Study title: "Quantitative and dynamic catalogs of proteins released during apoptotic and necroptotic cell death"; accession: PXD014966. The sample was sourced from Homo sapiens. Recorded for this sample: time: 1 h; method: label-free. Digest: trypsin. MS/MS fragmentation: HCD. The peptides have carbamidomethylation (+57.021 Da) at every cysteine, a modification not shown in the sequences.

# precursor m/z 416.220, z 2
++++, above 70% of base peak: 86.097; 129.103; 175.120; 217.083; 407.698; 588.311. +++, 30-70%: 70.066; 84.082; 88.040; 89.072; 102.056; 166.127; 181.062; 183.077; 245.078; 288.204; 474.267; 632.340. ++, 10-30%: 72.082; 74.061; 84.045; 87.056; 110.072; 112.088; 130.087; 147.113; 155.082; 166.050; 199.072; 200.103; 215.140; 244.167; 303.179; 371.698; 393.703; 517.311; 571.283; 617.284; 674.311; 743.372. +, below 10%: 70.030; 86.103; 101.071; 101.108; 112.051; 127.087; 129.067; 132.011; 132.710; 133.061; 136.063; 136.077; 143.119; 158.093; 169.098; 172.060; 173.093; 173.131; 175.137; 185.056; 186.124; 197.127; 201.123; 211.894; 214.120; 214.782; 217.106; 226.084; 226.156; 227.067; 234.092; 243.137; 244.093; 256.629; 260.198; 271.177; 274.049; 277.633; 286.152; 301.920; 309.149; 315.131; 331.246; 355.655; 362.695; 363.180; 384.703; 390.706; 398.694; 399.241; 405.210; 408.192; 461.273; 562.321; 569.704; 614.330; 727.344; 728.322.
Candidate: AQDTLQR (prob. 0.75); or something unlisted (prob. 0.25)
Precursor neutral mass: 830.425 Da
Explained peaks: immonium L/I = 86.10 | y1 = 175.12 | y5 = 632.34 | immonium D = 88.04 | b2-NH3 = 183.08 | b2 = 200.10 | immonium Q-NH3 = 84.05 | y4 = 517.31 | y6-H2O++ = 371.70 | y2 = 303.18 | y6-NH3 = 743.37 | immonium T = 74.06 | immonium R-NH3 = 112.09 | y1-NH3 = 158.09 | immonium Q = 101.07 | y2-NH3 = 286.15 | y3-NH3 = 399.24 | y5-H2O = 614.33 | b3 = 315.13